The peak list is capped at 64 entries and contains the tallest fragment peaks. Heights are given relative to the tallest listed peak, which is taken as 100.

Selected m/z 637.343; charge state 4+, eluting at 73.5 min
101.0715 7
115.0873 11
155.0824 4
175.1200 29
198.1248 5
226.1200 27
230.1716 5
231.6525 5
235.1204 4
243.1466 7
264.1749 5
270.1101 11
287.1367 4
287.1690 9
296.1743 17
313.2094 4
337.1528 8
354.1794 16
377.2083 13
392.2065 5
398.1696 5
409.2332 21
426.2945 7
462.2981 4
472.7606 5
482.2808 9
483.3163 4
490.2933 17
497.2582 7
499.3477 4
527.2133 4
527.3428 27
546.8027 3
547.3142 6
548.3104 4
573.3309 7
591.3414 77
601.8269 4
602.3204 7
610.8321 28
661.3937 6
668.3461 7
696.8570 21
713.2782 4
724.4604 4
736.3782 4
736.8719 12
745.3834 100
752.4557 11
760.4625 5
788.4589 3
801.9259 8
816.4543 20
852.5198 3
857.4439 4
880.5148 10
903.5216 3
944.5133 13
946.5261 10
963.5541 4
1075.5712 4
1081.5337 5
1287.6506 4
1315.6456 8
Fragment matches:
mz,ion
175.1200,y1
409.2332,y3
963.5541,y8
482.2808,y8++
546.8027,y9++
610.8321,y10++
668.3461,y11++
696.8570,y12++
745.3834,y13++
497.2582,y13+++
801.9259,y14++
377.2083,b1
490.2933,b2
591.3414,b3
816.4543,b5
944.5133,b6
392.2065,y3-NH3
548.3104,y4-NH3
661.3937,y5-NH3
760.4625,y6-NH3
946.5261,y8-NH3
1075.5712,y9-NH3
601.8269,y10-H2O++
602.3204,y10-NH3++
736.3782,y13-H2O++
736.8719,y13-NH3++
857.4439,y15-NH3++
426.2945,b2-CH4SO
527.3428,b3-CH4SO
573.3309,b3-H2O
752.4557,b5-CH4SO
880.5148,b6-CH4SO
462.2981,a2
788.4589,a5
155.0824,internal PG
198.1248,internal PQ-CO
226.1200,internal PQ
235.1204,internal PH
270.1101,internal PGD
354.1794,internal PQQ
398.1696,internal PGDQ
527.2133,internal PGDQE
101.0715,Imm-Q
230.1716,tag ion
Possible peptides:
1. [TMT6plex]-M[Oxidation]ITPQQLPGDQEGEVLRPHR (prob. 99%)
Chemical formula: C106[13C]4H181N32[15N]O34S; Intensity explained: 83%; Bonds covered: 13 of 19; Protein's organism: Desulfitobacterium hafniense; Precursor neutral mass: 2545.343 Da; Residues whose order the peaks leave open: P4-Q5, G13-R17, P18-H19

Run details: The sample analysed here came from Desulfitobacterium hafniense DCB-2. Conditions of this sample: strain: DCB-2; material: cells; extract: OFF-Gel peptide fraction; fraction: 06. Enzymatic digestion was performed using trypsin. MS instrument: Orbitrap Fusion Lumos | fragmentation: HCD.